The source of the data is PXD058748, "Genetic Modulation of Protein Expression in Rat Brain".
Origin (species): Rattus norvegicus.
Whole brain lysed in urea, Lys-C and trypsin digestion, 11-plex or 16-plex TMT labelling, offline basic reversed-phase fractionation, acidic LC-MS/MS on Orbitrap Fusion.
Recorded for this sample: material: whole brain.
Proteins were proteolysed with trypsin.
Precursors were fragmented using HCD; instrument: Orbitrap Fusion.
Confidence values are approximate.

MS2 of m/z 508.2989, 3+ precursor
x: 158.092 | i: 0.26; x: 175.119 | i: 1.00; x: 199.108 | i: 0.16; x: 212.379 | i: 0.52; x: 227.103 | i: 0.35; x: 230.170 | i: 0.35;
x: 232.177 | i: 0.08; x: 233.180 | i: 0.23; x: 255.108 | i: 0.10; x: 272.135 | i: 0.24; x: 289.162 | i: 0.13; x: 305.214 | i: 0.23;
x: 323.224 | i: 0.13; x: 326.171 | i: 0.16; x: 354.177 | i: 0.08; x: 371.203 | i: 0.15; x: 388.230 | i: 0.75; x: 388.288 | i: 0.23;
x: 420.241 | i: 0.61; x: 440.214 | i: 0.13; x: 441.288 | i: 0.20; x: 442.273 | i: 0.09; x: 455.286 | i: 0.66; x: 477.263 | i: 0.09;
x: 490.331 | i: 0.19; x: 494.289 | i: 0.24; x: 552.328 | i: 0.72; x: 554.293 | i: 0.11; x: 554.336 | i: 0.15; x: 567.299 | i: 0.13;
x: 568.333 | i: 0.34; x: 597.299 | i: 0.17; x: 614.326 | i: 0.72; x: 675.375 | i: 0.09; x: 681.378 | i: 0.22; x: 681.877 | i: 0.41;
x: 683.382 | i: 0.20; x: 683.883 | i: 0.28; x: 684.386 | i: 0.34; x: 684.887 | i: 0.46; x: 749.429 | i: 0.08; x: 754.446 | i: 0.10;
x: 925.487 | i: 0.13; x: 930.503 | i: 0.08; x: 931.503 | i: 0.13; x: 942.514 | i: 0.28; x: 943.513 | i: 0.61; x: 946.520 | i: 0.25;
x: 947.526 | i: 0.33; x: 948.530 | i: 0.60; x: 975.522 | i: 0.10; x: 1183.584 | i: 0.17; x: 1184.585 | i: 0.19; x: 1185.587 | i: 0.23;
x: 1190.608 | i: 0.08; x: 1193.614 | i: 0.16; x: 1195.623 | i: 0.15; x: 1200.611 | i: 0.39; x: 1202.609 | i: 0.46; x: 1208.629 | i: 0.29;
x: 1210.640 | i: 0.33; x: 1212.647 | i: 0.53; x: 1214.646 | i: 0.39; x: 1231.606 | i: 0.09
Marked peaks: 175.12 = y(1) | 289.16 = y(2) | 388.23 = y(3) | 614.33 = y(5) | 552.33 = y(7)++ | 420.24 = b(1) | 477.26 = b(2) | 455.29 = b(3)++ | 568.33 = b(5)++ | 158.09 = y(1)-NH3 | 272.14 = y(2)-NH3 | 371.20 = y(3)-NH3 | 597.30 = y(5)-NH3 | 326.17 = internal PEV | 440.21 = internal PEVN | 305.21 = intact tag
Possible peptides: {"(tmtpro)-DGK(tmtpro)PEVNR": "99%"}
Mods: a TMTpro tag on the N-terminus and a TMTpro tag on K3 | Precursor error: -0.8 ppm | Matched intensity: 36% | Bonds covered: 6 of 7 | Observed mass: 1521.875 Da